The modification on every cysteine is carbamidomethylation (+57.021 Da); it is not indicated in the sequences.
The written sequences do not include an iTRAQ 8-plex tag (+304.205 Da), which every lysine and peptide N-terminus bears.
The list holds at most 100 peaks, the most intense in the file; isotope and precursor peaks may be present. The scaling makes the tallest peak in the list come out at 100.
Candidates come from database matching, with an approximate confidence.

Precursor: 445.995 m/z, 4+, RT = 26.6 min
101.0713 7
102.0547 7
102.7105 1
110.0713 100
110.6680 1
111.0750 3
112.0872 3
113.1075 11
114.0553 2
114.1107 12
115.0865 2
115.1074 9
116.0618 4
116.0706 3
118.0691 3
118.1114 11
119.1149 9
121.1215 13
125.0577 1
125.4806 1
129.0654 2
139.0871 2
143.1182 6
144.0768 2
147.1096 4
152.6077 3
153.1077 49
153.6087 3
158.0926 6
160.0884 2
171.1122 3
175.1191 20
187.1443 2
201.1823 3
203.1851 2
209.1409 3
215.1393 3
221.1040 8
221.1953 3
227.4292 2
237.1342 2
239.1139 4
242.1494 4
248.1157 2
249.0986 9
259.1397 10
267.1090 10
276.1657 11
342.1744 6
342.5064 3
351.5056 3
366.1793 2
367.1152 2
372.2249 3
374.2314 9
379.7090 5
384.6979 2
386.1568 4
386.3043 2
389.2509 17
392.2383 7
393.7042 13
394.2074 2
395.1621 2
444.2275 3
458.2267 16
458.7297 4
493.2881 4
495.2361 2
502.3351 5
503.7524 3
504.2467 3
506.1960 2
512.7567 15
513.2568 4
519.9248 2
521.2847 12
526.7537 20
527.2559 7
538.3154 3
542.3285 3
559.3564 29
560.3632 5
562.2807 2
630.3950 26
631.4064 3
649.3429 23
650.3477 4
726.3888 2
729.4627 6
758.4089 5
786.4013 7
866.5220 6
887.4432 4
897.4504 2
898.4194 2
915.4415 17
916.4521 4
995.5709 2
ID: SEQHEHVAGLLTR (99%)
PTMs: only the fixed ones; Formula: C69[13C]7H125N24[15N]O24; Protein match: Death-associated protein kinase 1 (DAPK1, A0A8C2QWW2); Position in protein: 696-708; Measured neutral mass: 1779.951 Da; Order taken from the database: none
Fragment matches: 101.0713 imm(Q), 102.0547 imm(E), 110.0713 imm(H), 111.0750 imm(H)+i, 112.0872 imm(R-NH3), 113.1075 tag reporter, 114.1107 tag reporter, 115.1074 tag reporter, 118.1114 tag reporter, 119.1149 tag reporter, 121.1215 tag reporter, 129.0654 internal AG, 143.1182 internal VA-CO, 158.0926 y1-NH3, 171.1122 internal VA, 175.1191 y1, 187.1443 internal LT-CO, 209.1409 internal HV-CO, 215.1393 internal LT, 237.1342 internal HV, 239.1139 internal HE-CO, 242.1494 internal AGL, 249.0986 internal HE-H2O, 259.1397 y2-NH3, 267.1090 internal HE, 276.1657 y2, 351.5056 b6^3, 366.1793 internal EHV, 372.2249 y3-NH3, 384.6979 b4-H2O^2, 389.2509 y3, 392.2383 b1, 393.7042 b4^2, 394.2074 b4^2+i, 458.2267 b5^2, 458.7297 b5^2+i, 493.2881 a2, 502.3351 y4, 521.2847 b2, 526.7537 b6^2, 527.2559 b6^2+i, 542.3285 y5-NH3, 559.3564 y5, 560.3632 y5+i, 630.3950 y6, 649.3429 b3, 650.3477 b3+i, 729.4627 y7, 758.4089 a4, 786.4013 b4, 866.5220 y8, 897.4504 b5-H2O, 898.4194 b5-NH3, 915.4415 b5, 916.4521 b5+i, 995.5709 y9

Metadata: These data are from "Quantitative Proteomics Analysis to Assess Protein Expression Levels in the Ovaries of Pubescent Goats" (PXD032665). The sample material stems from Capra hircus. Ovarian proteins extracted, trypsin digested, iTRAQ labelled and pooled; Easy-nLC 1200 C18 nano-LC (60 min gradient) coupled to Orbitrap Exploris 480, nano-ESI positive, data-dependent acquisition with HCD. The sample: strain: Anhui white goat; material: ovary; itraq mix: prepubertal and pubertal ovaries. Proteins were cut into peptides with trypsin.